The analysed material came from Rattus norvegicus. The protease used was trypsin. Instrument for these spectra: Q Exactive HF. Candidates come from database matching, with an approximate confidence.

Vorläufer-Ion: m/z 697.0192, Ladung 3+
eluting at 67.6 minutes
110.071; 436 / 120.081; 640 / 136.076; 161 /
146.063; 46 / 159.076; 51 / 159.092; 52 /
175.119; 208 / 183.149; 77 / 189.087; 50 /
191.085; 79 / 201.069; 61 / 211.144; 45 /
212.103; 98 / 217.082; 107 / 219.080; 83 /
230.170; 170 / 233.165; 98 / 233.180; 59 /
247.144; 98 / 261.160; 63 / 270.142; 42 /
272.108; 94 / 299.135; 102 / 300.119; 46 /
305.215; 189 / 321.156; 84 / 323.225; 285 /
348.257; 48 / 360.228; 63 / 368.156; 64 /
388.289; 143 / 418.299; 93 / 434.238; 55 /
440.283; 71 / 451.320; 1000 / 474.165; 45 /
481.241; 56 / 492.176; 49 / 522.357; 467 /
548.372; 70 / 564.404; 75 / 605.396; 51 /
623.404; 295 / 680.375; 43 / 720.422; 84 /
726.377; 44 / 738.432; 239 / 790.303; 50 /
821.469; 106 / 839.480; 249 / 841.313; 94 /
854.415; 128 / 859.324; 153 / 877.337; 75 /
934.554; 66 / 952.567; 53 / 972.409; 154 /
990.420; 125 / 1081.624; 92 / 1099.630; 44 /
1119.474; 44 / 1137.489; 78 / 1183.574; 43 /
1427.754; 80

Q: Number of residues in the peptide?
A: Peptide length = 17 residues.

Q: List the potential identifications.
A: MSASDPNSSIFLTDTAK(tmtpro)
Estimated probability: 99%

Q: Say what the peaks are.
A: 451.320 y(1) | 522.357 y(2) | 623.404 y(3) | 738.432 y(4) | 839.480 y(5) | 952.567 y(6) | 1099.630 y(7) | 219.080 b(2) | 492.176 b(5) | 790.303 b(8) | 877.337 b(9) | 990.420 b(10) | 1137.489 b(11) | 605.396 y(3)-18 | 720.422 y(4)-18 | 821.469 y(5)-18 | 934.554 y(6)-18 | 1081.624 y(7)-18 | 201.069 b(2)-18 | 272.108 b(3)-18 | 474.165 b(5)-18 | 859.324 b(9)-18 | 972.409 b(10)-18 | 1119.474 b(11)-18 | 191.085 a(2) | 159.076 internal SA | 189.087 internal TD-28 | 212.103 internal PN | 217.082 internal TD | 233.165 internal IF-28 | 261.160 internal IF | 299.135 internal PNS | 300.119 internal SDP | 120.081 immonium F | 305.215 tag ion

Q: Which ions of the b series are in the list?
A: b2, b5, b8, b9, b10 and b11.

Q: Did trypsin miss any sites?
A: No, none.